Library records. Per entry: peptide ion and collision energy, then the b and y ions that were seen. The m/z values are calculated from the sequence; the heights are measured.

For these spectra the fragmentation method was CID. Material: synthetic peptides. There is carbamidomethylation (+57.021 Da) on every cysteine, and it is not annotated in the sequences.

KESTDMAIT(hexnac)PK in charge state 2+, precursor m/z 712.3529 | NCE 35
    (244.166 50) "y2"
    (258.145 9) "b2"
    (281.129 1) "b5++"
    (345.177 55) "b3"
    (346.650 13) "b6++"
    (432.231 2) "y6++"
    (446.225 3) "b4"
    (489.744 4) "y7++"
    (540.268 1) "y8++"
    (548.293 45) "y3"
    (561.251 87) "b5"
    (583.784 12) "y9++"
    (639.300 2) "b10++"
    (648.305 4) "y10++"
    (661.377 25) "y4"
    (692.292 16) "b6"
    (732.414 21) "y5"
    (763.329 17) "b7"
    (863.454 75) "y6"
    (876.413 100) "b8"
    (978.481 65) "y7"
    (1079.529 17) "y8"
    (1166.561 43) "y9"
    (1180.540 41) "b9"
    (1277.593 5) "b10"
    (1295.604 100) "y10"

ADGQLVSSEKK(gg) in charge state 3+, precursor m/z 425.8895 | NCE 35
    (187.071 11) "b2"
    (195.129 9) "y2++"
    (244.093 6) "b3"
    (259.650 4) "y3++"
    (261.156 5) "y1"
    (303.166 21) "y4++"
    (346.682 88) "y5++"
    (372.151 17) "b4"
    (389.251 28) "y2"
    (396.217 53) "y6++"
    (452.759 22) "y7++"
    (485.235 76) "b5"
    (508.256 23) "b10++"
    (516.788 22) "y8++"
    (518.293 34) "y3"
    (545.299 55) "y9++"
    (584.304 33) "b6"
    (602.812 100) "y10++"
    (605.325 30) "y4"
    (671.336 4) "b7"
    (692.357 100) "y5"
    (758.368 2) "b8"
    (791.426 3) "y6"
    (887.411 3) "b9"
    (904.510 1) "y7"

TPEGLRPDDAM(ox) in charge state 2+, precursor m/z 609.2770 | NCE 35
    (199.108 4) "b2"
    (237.090 10) "y2"
    (328.150 11) "b3"
    (352.117 6) "y3"
    (360.653 3) "y6++"
    (385.172 7) "b4"
    (417.195 3) "y7++"
    (433.722 3) "b8++"
    (445.705 4) "y8++"
    (467.144 1) "y4"
    (491.235 15) "b9++"
    (498.256 24) "b5"
    (510.227 13) "y9++"
    (526.754 59) "b10++"
    (558.753 100) "y10++"
    (564.197 80) "y5"
    (654.357 77) "b6"
    (720.298 54) "y6"
    (751.410 11) "b7"
    (833.382 13) "y7"
    (866.437 13) "b8"
    (890.404 49) "y8"
    (981.464 28) "b9"
    (1019.446 27) "y9"
    (1052.501 49) "b10"